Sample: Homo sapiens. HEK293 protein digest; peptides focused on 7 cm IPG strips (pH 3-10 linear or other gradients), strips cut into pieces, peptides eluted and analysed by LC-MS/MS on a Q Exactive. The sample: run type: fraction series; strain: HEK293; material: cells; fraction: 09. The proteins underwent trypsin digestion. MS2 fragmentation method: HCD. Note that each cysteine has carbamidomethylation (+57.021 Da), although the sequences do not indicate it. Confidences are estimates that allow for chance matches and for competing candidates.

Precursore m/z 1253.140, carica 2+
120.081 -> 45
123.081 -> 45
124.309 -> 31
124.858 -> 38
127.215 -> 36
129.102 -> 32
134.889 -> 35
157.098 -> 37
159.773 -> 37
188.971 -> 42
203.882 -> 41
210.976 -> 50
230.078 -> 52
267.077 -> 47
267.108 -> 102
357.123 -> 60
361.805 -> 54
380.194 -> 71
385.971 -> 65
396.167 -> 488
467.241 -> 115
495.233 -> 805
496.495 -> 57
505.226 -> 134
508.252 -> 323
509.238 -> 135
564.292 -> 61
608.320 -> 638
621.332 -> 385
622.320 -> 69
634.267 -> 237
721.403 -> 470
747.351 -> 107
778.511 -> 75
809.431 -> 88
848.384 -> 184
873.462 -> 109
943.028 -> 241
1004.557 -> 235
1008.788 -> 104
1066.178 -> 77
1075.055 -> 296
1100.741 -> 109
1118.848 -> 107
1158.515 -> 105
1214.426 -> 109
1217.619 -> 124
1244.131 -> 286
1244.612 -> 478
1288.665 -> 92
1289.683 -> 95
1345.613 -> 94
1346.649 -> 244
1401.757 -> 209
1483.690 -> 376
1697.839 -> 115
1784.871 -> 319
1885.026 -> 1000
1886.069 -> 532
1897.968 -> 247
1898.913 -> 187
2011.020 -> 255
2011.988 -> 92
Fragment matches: y4 (505.226); y5 +E (634.267); y6 +L (747.351); y10 (1217.619); y11 +E (1346.649); y12 +H (1483.690); y14 +TI (1697.839); y15 +S (1784.871); y16 +L (1897.968); y17 +L (2011.020); b3 +[-17.0265]-QFH (396.167); b4 +V (495.233); b5 +L (608.320); b6 +L (721.403); b11 (1288.665); b12 +L (1401.757); y1-H2O (129.102); b9-H2O (1004.557); a4 (467.241); p-H2O^2+ (1244.131); p-NH3^2+ (1244.612); internal ND (230.078); internal HE (267.108); internal IHE (380.194); internal HELQ (508.252); imm F (120.081)
Call: [-17.0265]-QFHVLLSTIHELQQTLENDEK, probability 99%
Modified residues: cyclisation to pyroglutamate on the N-terminus
Molecular formula: C111H173N29O37
Theoretical neutral mass: 2504.2547 Da
Matched intensity: 57%
Organism: Homo sapiens
Order not fixed by the main ion series: Q1-H3, T8-I9, Q13-T15, N18-K21